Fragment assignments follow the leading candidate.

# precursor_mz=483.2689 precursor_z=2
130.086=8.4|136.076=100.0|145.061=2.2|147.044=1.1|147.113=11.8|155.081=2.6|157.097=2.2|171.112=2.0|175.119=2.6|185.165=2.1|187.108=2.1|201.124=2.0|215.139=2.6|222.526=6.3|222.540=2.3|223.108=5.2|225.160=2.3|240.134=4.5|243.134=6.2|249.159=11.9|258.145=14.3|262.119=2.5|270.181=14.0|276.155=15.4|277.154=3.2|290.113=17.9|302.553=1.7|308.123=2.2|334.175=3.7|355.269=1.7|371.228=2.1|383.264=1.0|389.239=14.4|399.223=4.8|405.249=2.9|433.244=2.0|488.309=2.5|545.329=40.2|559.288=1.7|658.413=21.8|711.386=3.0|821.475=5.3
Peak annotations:
mz,ion
147.113,y_1 +K
276.155,y_2 +E
389.239,y_3 +I
488.309,y_4 +V
545.329,y_5 +G
658.413,y_6 +L
821.475,y_7 +Y
145.061,b_2 +GS
308.123,b_3 +Y
130.086,y_1-NH3
258.145,y_2-H2O
371.228,y_3-H2O
290.113,b_3-H2O
559.288,b_6-H2O
157.097,int(GV)
171.112,int(LG)
215.139,int(IE-CO)
243.134,int(IE)
249.159,int(YL-CO)
270.181,int(LGV)
277.154,int(YL)
334.175,int(YLG)
383.264,int(LGVI)
399.223,int(GVIE)
433.244,int(YLGV)
136.076,immonium Y
Match: GSYLGVIEK (99%)
Modifications: none
Error: +0.3 ppm
Matched intensity: 88%
Backbone bonds with an ion: 7 of 8
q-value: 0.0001
Protein match: isoamylase (KK1_038091, A0A151RD71)
Position in protein: 186-194
Order not fixed by the main ion series: G1-S2

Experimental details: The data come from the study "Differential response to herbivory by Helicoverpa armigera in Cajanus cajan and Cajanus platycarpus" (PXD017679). Source organism: Cajanus cajan. Experimental condition: material: leaf. Cleaved with trypsin. Tandem mass spectra were obtained on Q Exactive HF.